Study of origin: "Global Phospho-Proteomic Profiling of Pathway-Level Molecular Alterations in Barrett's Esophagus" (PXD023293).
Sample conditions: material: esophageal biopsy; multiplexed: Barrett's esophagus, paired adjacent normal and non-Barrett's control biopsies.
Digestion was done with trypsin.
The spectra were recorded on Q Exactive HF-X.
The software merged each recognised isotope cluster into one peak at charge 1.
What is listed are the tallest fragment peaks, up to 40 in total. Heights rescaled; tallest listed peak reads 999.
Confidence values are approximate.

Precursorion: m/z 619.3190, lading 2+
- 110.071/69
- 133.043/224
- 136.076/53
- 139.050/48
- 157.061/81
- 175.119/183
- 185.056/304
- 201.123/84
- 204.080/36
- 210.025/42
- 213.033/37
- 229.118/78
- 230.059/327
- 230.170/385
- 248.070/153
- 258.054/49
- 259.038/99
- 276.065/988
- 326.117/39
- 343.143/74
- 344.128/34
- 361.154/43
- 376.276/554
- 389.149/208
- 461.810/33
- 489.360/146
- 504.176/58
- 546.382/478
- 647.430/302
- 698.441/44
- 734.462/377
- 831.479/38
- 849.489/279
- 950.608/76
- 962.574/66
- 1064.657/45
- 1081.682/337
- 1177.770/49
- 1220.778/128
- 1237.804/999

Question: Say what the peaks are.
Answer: a1 (133.043), int(DL-CO) (201.123), int(DL) (229.118), tag ion (230.170), a2 (248.070), b2-H2O (258.054), b2 (276.065), a3 (361.154), y1 (376.276), b3 (389.149), y2 (489.360), b4 (504.176), y3 (546.382), y4 (647.430), y5 (734.462), y6-H2O (831.479), y6 (849.489), y7 (962.574)

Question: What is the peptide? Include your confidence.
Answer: C(+57.02)DLDSTGLK(+229.16) - 0.99

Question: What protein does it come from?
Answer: Protein AHNAK2 (AHNAK2, Q8IVF2), residues 5271 to 5279.

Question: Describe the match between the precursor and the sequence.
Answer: Error +0.9 ppm vs. calculated m/z 619.3184.

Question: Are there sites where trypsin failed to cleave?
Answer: None were missed.